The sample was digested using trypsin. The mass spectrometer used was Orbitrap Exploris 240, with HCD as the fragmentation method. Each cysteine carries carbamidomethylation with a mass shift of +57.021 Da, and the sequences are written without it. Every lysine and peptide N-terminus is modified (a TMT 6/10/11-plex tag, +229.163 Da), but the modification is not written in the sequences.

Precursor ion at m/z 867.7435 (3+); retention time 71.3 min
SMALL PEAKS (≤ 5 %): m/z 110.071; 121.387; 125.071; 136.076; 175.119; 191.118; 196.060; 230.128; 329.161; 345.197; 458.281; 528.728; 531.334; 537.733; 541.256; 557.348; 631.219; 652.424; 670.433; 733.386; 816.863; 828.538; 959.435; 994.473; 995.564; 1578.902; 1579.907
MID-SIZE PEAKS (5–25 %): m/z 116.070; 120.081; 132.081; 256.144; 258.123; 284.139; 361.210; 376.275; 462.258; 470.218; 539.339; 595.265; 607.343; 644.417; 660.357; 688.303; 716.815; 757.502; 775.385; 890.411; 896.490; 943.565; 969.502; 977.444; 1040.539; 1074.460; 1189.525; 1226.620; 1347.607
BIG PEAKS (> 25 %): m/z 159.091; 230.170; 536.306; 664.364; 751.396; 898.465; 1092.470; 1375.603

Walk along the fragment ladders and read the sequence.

Precursor neutral mass is 2600.209 Da (m/z 867.7435, charge state 3+).

The y ladder begins at 19.018 (water plus a proton) and is read from the C-terminus:
y1 376.275: +357.257 = K(+229.16)
y2 536.306: +160.031 = C(+57.02)
y3 607.343: +71.037 = A
y4 664.364: +57.021 = G
y5 751.396: +87.032 = S
y6 898.465: +147.069 = F
y7 969.502: +71.037 = A
y8 1040.539: +71.037 = A
y9 1226.620: +186.081 = W
Difference between MH+ and the last y ion: 1374.60 = an unresolved gap

b series, read from the N-terminus, beginning at a proton (1.007):
b1 361.210: +360.203 = M with the terminal +229.16
b2 462.258: +101.048 = T
b4 660.357: +198.099 = perhaps P + T (order unknown)
b5 775.385: +115.028 = D
b6 890.411: +115.026 = D
b7 977.444: +87.033 = S
b8 1092.470: +115.026 = D
b9 1189.525: +97.055 = P
b10 1375.603: +186.078 = W

What the steps support is MT{198.099}DDSDPWWAAFSGACK; they leave the rest open.

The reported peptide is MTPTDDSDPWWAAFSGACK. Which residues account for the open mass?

Gap 198.099 -> PT (198.100)
Total: 2600.208 Da calculated, 2600.209 Da from the precursor.

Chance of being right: 99%
Ion assignments:
* 120.081 = imm F
* 159.091 = imm W
* 230.128 = internal-WA-CO
* 230.170 = cleaved tag
* 256.144 = internal-PW-CO
* 258.123 = internal-WA
* 284.139 = internal-PW
* 329.161 = internal-WAA
* 361.210 = b1
* 376.275 = y1
* 462.258 = b2
* 470.218 = internal-PWW
* 536.306 = y2
* 541.256 = internal-PWWA
* 607.343 = y3
* 631.219 = internal-PTDDSD
* 660.357 = b4
* 664.364 = y4
* 733.386 = y5-H2O
* 751.396 = y5
* 775.385 = b5
* 890.411 = b6
* 898.465 = y6
* 959.435 = b7-H2O
* 969.502 = y7
* 977.444 = b7
* 1040.539 = y8
* 1074.460 = b8-H2O
* 1092.470 = b8
* 1189.525 = b9
* 1226.620 = y9
* 1347.607 = a10
* 1375.603 = b10